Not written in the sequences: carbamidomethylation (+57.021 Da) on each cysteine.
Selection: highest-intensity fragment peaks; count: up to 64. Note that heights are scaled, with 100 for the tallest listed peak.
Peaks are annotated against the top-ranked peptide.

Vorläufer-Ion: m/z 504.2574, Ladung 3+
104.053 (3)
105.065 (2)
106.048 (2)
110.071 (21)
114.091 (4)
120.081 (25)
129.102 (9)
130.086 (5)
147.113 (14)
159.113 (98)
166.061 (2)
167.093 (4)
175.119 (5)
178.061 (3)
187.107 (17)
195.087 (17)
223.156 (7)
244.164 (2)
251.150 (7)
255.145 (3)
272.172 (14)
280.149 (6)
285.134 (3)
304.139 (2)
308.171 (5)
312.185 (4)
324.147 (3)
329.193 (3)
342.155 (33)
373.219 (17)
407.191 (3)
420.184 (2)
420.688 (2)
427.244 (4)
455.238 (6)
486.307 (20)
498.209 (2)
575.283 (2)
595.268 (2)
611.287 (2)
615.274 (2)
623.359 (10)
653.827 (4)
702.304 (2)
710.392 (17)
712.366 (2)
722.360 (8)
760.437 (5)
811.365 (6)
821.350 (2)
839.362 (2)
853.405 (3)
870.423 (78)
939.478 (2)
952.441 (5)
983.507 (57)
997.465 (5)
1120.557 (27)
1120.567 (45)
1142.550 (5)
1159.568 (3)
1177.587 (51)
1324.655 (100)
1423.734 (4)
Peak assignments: {"y1": 175.119, "y2": 272.172, "y3": 373.219, "y4": 486.307, "y5": 623.359, "y5²⁺": 312.185, "y6": 710.392, "y7": 870.423, "y8": 983.507, "y9": 1120.567, "y10": 1177.587, "y11": 1324.655, "y12": 1423.734, "y12²⁺": 712.366, "b2": 187.107, "y2-NH3": 255.145, "y7-NH3": 853.405, "y10-H2O": 1159.568, "y11-H2O²⁺": 653.827, "a2": 159.113, "int GH-CO": 167.093, "int GH": 195.087, "int HI-CO": 223.156, "int HI": 251.150, "int GHI": 308.171, "int FGH": 342.155, "int FGHI": 455.238, "int HICS": 498.209, "Imm-H": 110.071, "Imm-F": 120.081}
Hits:
1. SVFGHICSHLTPR, 0.99
Modifications: only the fixed ones | Calculated monoisotopic mass: 1509.7511 Da | Bond coverage: 12 of 12 | Neutral mass: 1509.750 Da | Residues the ladder does not order: none

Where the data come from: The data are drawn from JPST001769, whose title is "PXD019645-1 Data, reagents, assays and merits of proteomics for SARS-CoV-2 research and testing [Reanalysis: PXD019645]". The protein sample was treated with trypsin for digestion. Measurements were performed with Orbitrap Fusion Lumos as the instrument.